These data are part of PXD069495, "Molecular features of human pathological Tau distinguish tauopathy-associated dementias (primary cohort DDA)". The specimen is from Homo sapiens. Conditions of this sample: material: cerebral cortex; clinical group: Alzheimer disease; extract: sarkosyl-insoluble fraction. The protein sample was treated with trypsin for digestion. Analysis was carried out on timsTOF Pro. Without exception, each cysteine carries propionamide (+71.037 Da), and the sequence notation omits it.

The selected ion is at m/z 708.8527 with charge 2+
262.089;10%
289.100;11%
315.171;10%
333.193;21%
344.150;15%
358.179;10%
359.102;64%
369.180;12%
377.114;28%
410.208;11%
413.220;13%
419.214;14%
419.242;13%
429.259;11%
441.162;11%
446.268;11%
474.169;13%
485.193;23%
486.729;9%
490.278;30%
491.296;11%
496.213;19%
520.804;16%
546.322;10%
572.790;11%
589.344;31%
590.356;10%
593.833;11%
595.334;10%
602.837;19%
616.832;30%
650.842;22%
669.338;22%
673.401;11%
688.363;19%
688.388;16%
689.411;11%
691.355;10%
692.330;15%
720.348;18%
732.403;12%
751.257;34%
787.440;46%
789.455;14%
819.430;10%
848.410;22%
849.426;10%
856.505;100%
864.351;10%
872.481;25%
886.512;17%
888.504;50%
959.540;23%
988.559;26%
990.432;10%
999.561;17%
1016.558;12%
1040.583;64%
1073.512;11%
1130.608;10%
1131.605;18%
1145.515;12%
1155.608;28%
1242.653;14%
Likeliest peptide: CSDPSPGIVAFPR
Estimated probability: 0.99
Bond coverage: 9 of 12
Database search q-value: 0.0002
Organism: Homo sapiens
Observed mass: 1415.691 Da
Cleavage: one end was not made by the enzyme
Order taken from the database: P6-I8, P12-R13
Peak annotations: b2 = 262.089, b3-H2O = 359.102, b3 = 377.114, y3 = 419.242, b4 = 474.169, y4 = 490.278, y10++ = 520.804, y5 = 589.344, y8 = 856.505, y10 = 1040.583, b11 = 1145.515, y11 = 1155.608, y12 = 1242.653